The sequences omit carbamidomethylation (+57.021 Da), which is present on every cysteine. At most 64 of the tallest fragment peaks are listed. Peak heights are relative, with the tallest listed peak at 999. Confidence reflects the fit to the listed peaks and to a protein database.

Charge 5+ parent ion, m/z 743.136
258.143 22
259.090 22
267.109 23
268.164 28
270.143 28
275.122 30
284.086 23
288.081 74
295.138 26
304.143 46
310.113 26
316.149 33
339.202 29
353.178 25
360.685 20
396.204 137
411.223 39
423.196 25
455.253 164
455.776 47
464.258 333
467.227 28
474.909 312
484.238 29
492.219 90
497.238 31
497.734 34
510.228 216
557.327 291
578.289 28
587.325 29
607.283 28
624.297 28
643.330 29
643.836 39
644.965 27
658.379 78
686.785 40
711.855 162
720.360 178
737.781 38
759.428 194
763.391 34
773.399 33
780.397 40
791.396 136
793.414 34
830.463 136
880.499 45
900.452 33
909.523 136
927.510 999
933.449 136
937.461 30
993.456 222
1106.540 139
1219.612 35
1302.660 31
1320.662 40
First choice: GHDLSPLASDILTNTS[Phospho]GSMDEGDDYLPATTPALEK
Match probability: 30%
Also possible: GHDLSPLASDILTNTSGS[Phospho]MDEGDDYLPATTPALEK - 30%; GHDLSPLASDILTNT[Phospho]SGSMDEGDDYLPATTPALEK - 20%; GHDLSPLASDILTNTSGSMDEGDDY[Phospho]LPATTPALEK - 5%
Positional isomers that this scan does not fully resolve.
Observed mass: 3710.644 Da
Assigned peaks (first sequence): 557.327 -> y5+; 658.379 -> y6+; 759.428 -> y7+; 830.463 -> y8+; 927.510 -> y9+; 464.258 -> y9++; 310.113 -> b3+; 423.196 -> b4+; 510.228 -> b5+; 607.283 -> b6+; 304.143 -> b6++; 720.360 -> b7+; 360.685 -> b7++; 791.396 -> b8+; 396.204 -> b8++; 993.456 -> b10+; 497.238 -> b10++; 1106.540 -> b11+; 1219.612 -> b12+; 1320.662 -> b13+; 258.143 -> y2-H2O+; 455.253 -> y9-H2O++; 492.219 -> b5-H2O+; 295.138 -> b6-H2O++; 773.399 -> b8-H2O+; 1302.660 -> b13-H2O+; 270.143 -> PAT internal; 288.081 -> GDD internal; 316.149 -> DLS internal; 411.223 -> PALE internal; 484.238 -> PLASD internal

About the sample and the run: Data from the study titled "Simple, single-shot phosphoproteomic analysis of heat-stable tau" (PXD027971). The study covers Macaca mulatta and Rattus norvegicus. Sample conditions: material: dorsolateral prefrontal cortex; time: 25.3 years of age; age group: aged; extract: heat-stable fraction, TiO2 phosphopeptide enrichment. The digestion used trypsin. MS used: Q Exactive.